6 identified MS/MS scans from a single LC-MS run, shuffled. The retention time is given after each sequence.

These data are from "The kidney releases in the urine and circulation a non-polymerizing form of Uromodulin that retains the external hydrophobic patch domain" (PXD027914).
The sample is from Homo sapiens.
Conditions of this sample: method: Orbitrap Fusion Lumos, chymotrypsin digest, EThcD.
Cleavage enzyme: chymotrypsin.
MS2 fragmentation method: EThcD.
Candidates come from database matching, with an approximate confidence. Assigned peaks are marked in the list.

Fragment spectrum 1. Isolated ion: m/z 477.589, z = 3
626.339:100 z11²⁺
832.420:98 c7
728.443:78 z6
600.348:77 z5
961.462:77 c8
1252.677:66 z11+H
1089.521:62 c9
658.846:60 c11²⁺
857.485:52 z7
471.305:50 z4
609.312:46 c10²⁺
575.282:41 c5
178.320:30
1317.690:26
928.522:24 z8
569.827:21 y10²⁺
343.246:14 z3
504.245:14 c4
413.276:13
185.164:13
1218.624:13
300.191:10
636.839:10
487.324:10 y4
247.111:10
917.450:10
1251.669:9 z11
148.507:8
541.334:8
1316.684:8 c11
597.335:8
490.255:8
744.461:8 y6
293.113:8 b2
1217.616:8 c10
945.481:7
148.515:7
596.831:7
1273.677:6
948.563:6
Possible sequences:
1. YEPPAEKEQKVL [99%]
RT (min): 22.9

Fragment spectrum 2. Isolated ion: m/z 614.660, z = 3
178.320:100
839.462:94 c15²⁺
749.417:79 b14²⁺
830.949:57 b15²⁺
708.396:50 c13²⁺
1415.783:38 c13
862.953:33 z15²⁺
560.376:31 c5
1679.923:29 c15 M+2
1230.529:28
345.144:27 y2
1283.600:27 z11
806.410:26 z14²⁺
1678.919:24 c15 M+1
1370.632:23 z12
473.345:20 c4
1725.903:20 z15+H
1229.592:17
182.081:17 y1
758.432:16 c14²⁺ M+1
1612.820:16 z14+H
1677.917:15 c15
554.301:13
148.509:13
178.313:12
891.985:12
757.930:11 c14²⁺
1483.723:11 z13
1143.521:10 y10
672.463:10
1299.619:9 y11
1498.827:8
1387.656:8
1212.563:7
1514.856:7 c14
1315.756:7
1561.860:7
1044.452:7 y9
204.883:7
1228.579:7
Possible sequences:
1. TLKISRVEAEDVGVYY [99%]
RT (min): 67.6

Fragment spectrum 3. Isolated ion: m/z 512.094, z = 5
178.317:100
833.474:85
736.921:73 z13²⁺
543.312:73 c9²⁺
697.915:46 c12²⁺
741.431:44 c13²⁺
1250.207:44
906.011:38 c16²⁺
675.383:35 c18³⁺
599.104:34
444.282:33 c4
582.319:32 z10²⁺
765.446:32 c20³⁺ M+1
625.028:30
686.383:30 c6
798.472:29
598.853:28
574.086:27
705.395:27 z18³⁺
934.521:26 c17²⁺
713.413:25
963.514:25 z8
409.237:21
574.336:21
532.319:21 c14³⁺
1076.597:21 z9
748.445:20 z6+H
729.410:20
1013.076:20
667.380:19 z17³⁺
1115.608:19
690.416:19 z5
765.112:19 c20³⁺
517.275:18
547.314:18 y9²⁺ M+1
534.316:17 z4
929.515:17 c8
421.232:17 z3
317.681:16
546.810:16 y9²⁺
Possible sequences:
1. VLVDNQRSRLPVSLSEGRLRVY [99%]
RT (min): 64.4

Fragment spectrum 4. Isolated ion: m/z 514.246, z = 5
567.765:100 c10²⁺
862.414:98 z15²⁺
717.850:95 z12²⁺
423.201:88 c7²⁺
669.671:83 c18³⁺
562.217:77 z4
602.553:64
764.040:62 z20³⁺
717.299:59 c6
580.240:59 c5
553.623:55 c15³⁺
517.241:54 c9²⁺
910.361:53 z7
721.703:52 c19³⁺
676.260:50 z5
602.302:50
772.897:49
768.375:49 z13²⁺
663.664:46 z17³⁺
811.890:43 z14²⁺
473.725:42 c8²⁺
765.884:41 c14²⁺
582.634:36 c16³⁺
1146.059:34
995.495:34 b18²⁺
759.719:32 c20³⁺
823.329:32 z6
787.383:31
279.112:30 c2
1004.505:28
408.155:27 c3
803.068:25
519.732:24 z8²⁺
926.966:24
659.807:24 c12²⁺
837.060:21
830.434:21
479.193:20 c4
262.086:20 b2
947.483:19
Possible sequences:
1. TC(cam)EATHKTSTSPIVKSFNRNEC(cam) [99%]
RT (min): 13.1

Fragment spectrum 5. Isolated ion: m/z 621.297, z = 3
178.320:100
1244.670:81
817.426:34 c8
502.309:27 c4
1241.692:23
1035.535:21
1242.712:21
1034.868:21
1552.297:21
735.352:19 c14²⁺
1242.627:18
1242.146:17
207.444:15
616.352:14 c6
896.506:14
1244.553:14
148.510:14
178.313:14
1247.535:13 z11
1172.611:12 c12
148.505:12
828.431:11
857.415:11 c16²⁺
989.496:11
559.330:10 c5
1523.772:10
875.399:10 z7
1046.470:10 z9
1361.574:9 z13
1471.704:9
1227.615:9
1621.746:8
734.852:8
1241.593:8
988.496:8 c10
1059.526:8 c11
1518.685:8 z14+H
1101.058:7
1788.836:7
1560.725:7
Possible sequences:
1. VQTRGGNSNGALC(cam)HFPF [99%]
RT (min): 50.7

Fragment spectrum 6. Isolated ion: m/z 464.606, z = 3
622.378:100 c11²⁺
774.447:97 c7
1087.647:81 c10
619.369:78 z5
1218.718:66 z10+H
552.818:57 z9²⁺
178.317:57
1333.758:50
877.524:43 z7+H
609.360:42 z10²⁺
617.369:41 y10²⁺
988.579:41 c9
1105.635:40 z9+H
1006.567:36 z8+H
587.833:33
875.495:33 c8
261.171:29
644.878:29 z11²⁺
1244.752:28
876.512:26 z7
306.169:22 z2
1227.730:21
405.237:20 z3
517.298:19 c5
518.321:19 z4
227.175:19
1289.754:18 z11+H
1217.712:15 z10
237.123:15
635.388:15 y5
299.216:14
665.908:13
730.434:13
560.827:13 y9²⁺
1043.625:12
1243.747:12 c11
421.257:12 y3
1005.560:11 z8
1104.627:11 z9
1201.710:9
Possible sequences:
1. SALVETRTIVRF [99%]
RT (min): 55.6